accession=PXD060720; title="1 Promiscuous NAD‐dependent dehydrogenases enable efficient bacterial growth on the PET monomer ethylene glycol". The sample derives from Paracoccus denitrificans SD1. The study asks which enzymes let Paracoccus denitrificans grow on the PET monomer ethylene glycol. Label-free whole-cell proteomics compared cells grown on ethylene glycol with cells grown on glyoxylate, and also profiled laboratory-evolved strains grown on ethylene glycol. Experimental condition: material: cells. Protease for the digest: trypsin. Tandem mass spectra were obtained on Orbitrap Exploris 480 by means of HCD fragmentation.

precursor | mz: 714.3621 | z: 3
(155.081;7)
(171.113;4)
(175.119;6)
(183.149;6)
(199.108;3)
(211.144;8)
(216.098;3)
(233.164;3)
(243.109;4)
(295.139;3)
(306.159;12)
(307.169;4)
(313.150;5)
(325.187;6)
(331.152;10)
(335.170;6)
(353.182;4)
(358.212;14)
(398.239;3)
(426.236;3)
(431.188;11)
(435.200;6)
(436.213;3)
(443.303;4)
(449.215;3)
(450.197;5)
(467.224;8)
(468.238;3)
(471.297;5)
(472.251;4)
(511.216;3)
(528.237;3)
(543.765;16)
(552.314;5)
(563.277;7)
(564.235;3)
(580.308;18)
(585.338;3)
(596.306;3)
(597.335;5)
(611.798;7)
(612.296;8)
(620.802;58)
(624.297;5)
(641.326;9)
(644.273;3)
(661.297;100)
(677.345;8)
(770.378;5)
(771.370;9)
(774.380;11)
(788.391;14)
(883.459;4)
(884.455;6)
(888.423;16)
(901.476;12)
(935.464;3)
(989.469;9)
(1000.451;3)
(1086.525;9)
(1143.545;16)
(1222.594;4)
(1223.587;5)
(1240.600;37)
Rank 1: TSQNPIFIPGPTNIPEEMR
Certainty: very strong
Molecular formula: C94H149N25O30S | Mass error: +1.0 ppm | Matched intensity: 89% | Cleavages seen: 14 of 18 | Organism: Paracoccus denitrificans | Order not fixed by the main ion series: T1-N4, P15-E16
Identified fragments:
(155.081;7) "int(PG)"
(171.113;4) "int(PT-CO)"
(175.119;6) "y1"
(183.149;6) "int(PI-CO)"
(199.108;3) "int(PT)"
(211.144;8) "int(PI)"
(216.098;3) "int(SQ)"
(233.164;3) "?"
(243.109;4) "int(QN)"
(295.139;3) "int(PTN-H2O)"
(306.159;12) "y2"
(307.169;4) "?"
(313.150;5) "int(PTN)"
(325.187;6) "int(NPI)"
(331.152;10) "y5²⁺"
(335.170;6) "?"
(353.182;4) "int(PGPT)"
(358.212;14) "int(PIF)"
(398.239;3) "?"
(426.236;3) "int(PTNI)"
(431.188;11) "b4"
(435.200;6) "y3"
(436.213;3) "?"
(443.303;4) "?"
(449.215;3) "?"
(450.197;5) "?"
(467.224;8) "int(PGPTN)"
(468.238;3) "?"
(471.297;5) "int(PIFI)"
(472.251;4) "int(NPIF)"
(511.216;3) "b5-NH3"
(528.237;3) "b5"
(543.765;16) "y9²⁺"
(552.314;5) "?"
(563.277;7) "?"
(564.235;3) "?"
(580.308;18) "int(PGPTNI)"
(585.338;3) "?"
(596.306;3) "?"
(597.335;5) "?"
(611.798;7) "y11-H2O²⁺"
(612.296;8) "y11-H2O²⁺ 13C"
(620.802;58) "y11²⁺"
(624.297;5) "b6-NH3"
(641.326;9) "b6"
(644.273;3) "y5-NH3"
(661.297;100) "y5"
(677.345;8) "y12²⁺"
(770.378;5) "b7-H2O"
(771.370;9) "b7-NH3"
(774.380;11) "y6"
(788.391;14) "b7"
(883.459;4) "b8-H2O"
(884.455;6) "b8-NH3"
(888.423;16) "y7"
(901.476;12) "b8"
(935.464;3) "?"
(989.469;9) "y8"
(1000.451;3) "?"
(1086.525;9) "y9"
(1143.545;16) "y10"
(1222.594;4) "y11-H2O"
(1223.587;5) "y11-H2O 13C"
(1240.600;37) "y11"